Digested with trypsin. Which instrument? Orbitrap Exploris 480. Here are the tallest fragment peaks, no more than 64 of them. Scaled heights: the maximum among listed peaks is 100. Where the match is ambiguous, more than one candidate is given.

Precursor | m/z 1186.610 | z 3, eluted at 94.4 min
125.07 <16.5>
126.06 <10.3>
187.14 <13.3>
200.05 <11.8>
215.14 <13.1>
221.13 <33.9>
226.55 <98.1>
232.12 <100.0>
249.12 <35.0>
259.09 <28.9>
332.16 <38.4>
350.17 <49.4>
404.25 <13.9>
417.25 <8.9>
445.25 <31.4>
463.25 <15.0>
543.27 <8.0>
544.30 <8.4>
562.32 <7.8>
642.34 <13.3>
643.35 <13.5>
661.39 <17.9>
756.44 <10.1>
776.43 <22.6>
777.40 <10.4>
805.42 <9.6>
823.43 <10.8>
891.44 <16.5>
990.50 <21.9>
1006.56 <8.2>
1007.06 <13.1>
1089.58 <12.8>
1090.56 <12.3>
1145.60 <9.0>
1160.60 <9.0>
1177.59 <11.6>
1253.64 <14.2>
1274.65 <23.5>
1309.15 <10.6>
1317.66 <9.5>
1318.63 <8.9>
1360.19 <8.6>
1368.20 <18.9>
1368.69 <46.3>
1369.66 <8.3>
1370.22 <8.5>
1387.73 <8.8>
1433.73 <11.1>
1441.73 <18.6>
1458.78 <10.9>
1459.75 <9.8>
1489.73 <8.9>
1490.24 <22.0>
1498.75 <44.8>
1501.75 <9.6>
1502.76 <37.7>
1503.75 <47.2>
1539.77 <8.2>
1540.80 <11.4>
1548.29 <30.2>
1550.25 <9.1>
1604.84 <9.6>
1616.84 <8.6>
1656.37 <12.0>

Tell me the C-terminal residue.
Lysine, i.e. K.

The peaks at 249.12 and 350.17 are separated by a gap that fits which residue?
The observed gap, 101.05, agrees with the residue mass of threonine (T), 101.05.

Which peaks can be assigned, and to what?
404.25 = y4; 661.39 = y6 +KE; 776.43 = y7 +D; 891.44 = y8 +D; 990.50 = y9 +V; 1089.58 = y10 +V; 1160.60 = y11 +A; 1274.65 = y12 +N; 1387.73 = y13 +I; 1458.78 = y14 +A; 1006.56 = y19++; 1145.60 = y21++ +YD; 1253.64 = y23++ +SE; 1317.66 = y24++ +Q; 1368.20 = y25++ +T; 1441.73 = y26++ +F; 1498.75 = y27++ +N; 1548.29 = y28++ +V; 1604.84 = y29++ +I; 249.12 = b2 +TF; 350.17 = b3 +T; 463.25 = b4 +I; 562.32 = b5 +V; 823.43 = b7 +NF; 1309.15 = y24-NH3++; 1489.73 = y27-H2O++; 1490.24 = y27-NH3++; 1539.77 = y28-NH3++; 332.16 = b3-H2O; 445.25 = b4-H2O; 544.30 = b5-H2O; 805.42 = b7-H2O; 221.13 = a2; 187.14 = internal-TI-CO; 215.14 = internal-TI; 1007.06 = y19++ iso1

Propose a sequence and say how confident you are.
TFTIVNFTQSEYDRINGIAINAVVDDKESGLK (confidence 0.99)

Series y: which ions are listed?
y4, y6, y7, y8, y9, y10, y11, y12, y13, y14, y19, y21, y23, y24, y25, y26, y27, y28 and y29.

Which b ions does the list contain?
b2, b3, b4, b5 and b7.